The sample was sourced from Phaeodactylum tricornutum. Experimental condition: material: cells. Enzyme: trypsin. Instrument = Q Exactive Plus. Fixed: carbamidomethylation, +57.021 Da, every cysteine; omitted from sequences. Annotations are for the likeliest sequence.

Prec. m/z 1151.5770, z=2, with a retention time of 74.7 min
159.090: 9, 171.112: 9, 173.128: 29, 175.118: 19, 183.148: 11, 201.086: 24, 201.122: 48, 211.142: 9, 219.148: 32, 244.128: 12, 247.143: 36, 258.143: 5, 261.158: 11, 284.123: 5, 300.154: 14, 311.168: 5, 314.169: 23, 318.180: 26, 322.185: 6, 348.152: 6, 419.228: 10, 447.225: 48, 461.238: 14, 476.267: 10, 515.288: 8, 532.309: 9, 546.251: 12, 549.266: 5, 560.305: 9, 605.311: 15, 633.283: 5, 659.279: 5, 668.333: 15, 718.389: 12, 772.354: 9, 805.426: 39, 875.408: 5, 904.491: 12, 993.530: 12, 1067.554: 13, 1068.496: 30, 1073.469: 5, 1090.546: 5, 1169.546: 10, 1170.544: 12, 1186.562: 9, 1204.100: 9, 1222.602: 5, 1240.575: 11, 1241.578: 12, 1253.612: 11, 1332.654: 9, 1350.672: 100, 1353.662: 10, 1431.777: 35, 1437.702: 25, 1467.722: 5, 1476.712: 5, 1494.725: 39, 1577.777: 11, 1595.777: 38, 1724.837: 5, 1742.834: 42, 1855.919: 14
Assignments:
476.267 y4
605.311 y5
718.389 y6
805.426 y7
904.491 y8
1067.554 y9
1253.612 y11
1350.672 y12
1437.702 y13
1494.725 y14
1595.777 y15
1742.834 y16
1855.919 y17
247.143 b2
318.180 b3
447.225 b4
560.305 b5
1332.654 y12-H2O
1476.712 y14-H2O
1724.837 y16-H2O
219.148 a2
419.228 a4
532.309 a5
171.112 int VA
173.128 int SL-CO
201.086 int AE
201.122 int SL
261.158 int IF
284.123 int PGE
300.154 int VAE
314.169 int AEI
461.238 int AEIF
546.251 int PGEYV
633.283 int PGEYVS
Plausible peptides:
1. FVAEIFTGSPGEYVSLEDTIK: confident
Mods: none | Theoretical neutral mass: 2301.1416 Da | Error: -1.0 ppm | Matched intensity: 71% | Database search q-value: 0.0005 | Protein match: ATP synthase subunit beta, chloroplastic (atpB, A0T0D2) | Residues: 420-440 | Precursor neutral mass: 2301.139 Da | Order taken from the database: F1-V2, G11-E12, D18-K21